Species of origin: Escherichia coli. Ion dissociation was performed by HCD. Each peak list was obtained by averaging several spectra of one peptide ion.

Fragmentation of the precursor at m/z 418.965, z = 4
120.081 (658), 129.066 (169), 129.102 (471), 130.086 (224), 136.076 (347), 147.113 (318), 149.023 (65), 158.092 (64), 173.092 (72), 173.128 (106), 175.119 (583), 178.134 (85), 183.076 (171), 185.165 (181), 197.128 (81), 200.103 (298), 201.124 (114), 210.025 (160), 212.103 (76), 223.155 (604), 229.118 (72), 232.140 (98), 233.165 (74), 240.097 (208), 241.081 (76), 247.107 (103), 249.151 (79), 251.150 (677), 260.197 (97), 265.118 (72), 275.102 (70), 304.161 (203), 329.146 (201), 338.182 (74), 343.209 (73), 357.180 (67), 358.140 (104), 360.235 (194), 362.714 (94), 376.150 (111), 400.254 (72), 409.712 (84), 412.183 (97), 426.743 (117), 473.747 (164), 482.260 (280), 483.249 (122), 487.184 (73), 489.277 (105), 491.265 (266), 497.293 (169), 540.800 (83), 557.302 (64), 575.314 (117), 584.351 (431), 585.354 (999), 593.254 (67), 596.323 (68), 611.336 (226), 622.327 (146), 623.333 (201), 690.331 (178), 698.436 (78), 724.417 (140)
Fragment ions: 129.102 -> y1-H2O, 130.086 -> y1-NH3, 136.076 -> imm Y, 147.113 -> y1, 183.076 -> b2-NH3, 200.103 -> b2, 249.151 -> y4++, 329.146 -> b3, 343.209 -> y3-NH3, 357.180 -> VEQ internal, 360.235 -> y3, 362.714 -> y6++, 426.743 -> y7++, 482.260 -> y8-H2O++, 491.265 -> y8++, 497.293 -> y4, 540.800 -> y9++, 593.254 -> b5, 611.336 -> y5, 724.417 -> y6
Matches:
#1 AQEYTVEQLNHGRK | 0.98
Monoisotopic mass: 1671.8329 Da | Protein: Protein translocase subunit SecF (secF, P0AG93) | Protein positions: 2-15 | Organism: Escherichia coli | Order not fixed by the main ion series: A1-Q2, Y4-T5, G12-R13